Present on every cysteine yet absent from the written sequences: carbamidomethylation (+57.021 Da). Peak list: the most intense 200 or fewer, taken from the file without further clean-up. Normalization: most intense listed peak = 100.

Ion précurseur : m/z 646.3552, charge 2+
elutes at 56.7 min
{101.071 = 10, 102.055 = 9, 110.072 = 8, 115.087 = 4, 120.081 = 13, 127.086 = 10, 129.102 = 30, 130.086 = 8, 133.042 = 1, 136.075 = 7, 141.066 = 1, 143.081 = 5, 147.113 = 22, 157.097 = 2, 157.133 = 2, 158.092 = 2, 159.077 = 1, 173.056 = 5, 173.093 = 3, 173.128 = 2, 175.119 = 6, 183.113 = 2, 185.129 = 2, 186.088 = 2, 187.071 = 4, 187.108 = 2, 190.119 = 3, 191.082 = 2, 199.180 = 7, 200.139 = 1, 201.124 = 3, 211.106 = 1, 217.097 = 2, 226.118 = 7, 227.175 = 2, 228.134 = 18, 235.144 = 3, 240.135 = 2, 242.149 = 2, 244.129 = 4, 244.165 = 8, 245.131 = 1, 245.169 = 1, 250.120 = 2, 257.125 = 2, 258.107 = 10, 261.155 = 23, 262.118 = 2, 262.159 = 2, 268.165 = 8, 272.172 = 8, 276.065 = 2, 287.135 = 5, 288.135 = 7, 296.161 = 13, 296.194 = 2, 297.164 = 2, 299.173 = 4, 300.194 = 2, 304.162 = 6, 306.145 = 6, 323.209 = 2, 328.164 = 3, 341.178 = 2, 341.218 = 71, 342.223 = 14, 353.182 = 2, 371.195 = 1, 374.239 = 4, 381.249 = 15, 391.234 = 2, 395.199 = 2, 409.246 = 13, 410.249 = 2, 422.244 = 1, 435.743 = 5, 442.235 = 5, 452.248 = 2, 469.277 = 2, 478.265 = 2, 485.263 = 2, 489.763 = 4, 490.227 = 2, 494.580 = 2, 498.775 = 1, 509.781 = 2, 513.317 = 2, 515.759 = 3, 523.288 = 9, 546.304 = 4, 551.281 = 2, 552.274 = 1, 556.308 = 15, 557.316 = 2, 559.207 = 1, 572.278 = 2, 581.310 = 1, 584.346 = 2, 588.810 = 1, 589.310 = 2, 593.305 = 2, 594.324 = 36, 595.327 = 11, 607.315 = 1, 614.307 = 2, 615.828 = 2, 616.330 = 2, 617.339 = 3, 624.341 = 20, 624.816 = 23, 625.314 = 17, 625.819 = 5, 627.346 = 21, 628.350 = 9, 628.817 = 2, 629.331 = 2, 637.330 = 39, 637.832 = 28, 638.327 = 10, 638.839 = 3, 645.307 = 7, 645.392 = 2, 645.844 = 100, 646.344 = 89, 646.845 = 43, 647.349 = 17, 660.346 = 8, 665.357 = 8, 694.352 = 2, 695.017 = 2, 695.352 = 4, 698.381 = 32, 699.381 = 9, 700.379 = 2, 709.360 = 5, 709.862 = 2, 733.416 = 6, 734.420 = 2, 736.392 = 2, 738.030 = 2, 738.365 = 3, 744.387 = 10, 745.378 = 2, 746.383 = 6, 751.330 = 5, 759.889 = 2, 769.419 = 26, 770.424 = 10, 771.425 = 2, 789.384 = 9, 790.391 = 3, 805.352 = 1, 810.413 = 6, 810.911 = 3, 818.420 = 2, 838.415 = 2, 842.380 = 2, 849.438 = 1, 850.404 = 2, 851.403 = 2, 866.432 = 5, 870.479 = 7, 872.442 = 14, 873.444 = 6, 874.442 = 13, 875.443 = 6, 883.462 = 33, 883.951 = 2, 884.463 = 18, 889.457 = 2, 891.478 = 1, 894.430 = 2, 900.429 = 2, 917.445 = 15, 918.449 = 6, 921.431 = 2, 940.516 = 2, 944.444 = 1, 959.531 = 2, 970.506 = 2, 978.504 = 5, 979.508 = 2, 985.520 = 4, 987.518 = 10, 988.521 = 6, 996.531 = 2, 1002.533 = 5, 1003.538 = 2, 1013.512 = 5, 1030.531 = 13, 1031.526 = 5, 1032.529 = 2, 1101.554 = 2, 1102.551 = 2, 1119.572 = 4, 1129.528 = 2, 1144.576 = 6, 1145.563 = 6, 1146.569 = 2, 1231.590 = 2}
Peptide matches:
- (pyro)-QAIINAAASQPPK (confidence 99%)
Molecular formula: C57H94N16O18
Monoisotopic mass: 1290.6932 Da
Explained intensity: 36%
Bonds covered: 10 of 12
Protein match: Zinc finger protein 532 (ZNF532, Q9HCE3)
Species: Homo sapiens
Observed mass: 1290.696 Da
Residues whose order the peaks leave open: Q1-I3
Fragment matches:
mz,ion
147.113,y(1) +K
244.165,y(2) +P
341.218,y(3) +P
469.277,y(4) +Q
556.308,y(5) +S
627.346,y(6) +A
698.381,y(7) +A
769.419,y(8) +A
883.462,y(9) +N
442.235,y(9)(2+)
498.775,y(10)(2+) +I
296.161,b(3) +(pyro)-QAI
409.246,b(4) +I
523.288,b(5) +N
594.324,b(6) +A
665.357,b(7) +A
736.392,b(8) +A
129.102,y(1)-H2O
130.086,y(1)-NH3
323.209,y(3)-H2O
452.248,y(4)-NH3
341.178,y(7)-NH3(2+)
866.432,y(9)-NH3
391.234,b(4)-H2O
1030.531,b(11)-H2O
268.165,a(3)
381.249,a(4)
257.125,internal NAA
287.135,internal ASQ
299.173,internal INA
328.164,internal NAAA
101.071,imm(Q)
245.169,y(2) iso1
297.164,b(3) iso1
342.223,y(3) iso1
410.249,b(4) iso1
557.316,y(5) iso1
595.327,b(6) iso1
628.350,y(6) iso1
699.381,y(7) iso1
700.379,y(7) iso2
770.424,y(8) iso1
771.425,y(8) iso2
884.463,y(9) iso1
1031.526,b(11)-H2O iso1
1032.529,b(11)-H2O iso2

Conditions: Sample organism: Homo sapiens. Sample conditions: strain: U2OS; treatment: untreated; time: 0 h; extract: His10-SUMO-2 conjugate purification (denaturing). Proteins were proteolysed with trypsin. Fragmentation | HCD.